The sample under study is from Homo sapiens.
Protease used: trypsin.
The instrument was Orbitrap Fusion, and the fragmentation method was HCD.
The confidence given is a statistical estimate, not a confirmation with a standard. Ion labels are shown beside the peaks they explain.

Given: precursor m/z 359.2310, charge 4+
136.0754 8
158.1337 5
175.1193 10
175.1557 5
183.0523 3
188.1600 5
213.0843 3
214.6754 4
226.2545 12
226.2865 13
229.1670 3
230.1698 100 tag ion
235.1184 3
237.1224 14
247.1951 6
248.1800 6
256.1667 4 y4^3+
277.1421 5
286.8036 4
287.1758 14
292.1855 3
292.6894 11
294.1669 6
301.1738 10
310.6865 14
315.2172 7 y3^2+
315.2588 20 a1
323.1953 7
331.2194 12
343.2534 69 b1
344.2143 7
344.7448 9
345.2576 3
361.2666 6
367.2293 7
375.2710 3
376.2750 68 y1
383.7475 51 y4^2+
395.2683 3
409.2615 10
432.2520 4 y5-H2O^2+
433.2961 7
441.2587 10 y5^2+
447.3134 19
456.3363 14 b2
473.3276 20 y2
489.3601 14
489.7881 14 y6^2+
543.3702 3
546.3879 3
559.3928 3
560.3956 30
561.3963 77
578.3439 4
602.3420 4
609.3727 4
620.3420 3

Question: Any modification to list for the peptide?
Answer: The answer is yes: a TMT 6/10/11-plex tag on the N-terminus and a TMT 6/10/11-plex tag on K8.

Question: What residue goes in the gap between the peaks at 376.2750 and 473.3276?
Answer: The spacing of 97.0526 matches proline (P), whose residue mass is 97.0528.

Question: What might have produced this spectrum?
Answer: (tmt)-LIPDHRPK(tmt)
Certainty: 0.99
Competing matches: none close

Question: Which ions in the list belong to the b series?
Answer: b1 and b2.

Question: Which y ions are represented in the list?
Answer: y1, y2, y3, y4, y5 and y6.

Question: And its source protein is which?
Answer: tRNA-queuosine alpha-mannosyltransferase (GTDC1, Q4AE62), residues 143 to 150.